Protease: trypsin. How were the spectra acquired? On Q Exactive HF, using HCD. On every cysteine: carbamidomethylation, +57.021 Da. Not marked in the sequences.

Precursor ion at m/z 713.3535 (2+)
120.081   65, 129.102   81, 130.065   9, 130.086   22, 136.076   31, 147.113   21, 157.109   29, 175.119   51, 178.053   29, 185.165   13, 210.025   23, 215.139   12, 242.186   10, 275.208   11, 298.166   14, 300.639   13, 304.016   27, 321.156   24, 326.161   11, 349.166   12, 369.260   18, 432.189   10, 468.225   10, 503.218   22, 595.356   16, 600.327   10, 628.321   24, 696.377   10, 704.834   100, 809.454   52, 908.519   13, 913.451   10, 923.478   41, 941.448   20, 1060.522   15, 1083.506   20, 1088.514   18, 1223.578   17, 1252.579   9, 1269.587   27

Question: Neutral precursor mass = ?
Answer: Computed: 1424.692 Da. Method: (m/z − 1.00728) × 2.

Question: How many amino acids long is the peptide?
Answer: Peptide length = 10 residues.

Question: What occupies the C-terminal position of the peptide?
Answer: Residue: arginine (R).

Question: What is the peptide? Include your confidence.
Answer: RWCPPPFFYR - probable, 90%

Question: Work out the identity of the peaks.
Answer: 120.081 F immonium | 136.076 Y immonium | 157.109 y1-H2O | 175.119 y1 | 321.156 y2-NH3 | 326.161 b2-NH3 | 349.166 b5++ | 468.225 y3-NH3 | 503.218 b3 | 704.834 p-NH3++ | 913.451 a7 | 923.478 y7 | 941.448 b7 | 1060.522 a8 | 1083.506 y8 | 1088.514 b8 | 1269.587 y9

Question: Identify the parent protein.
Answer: Y-box-binding protein 2 (YBX2, Q9Y2T7), residues 222 to 231.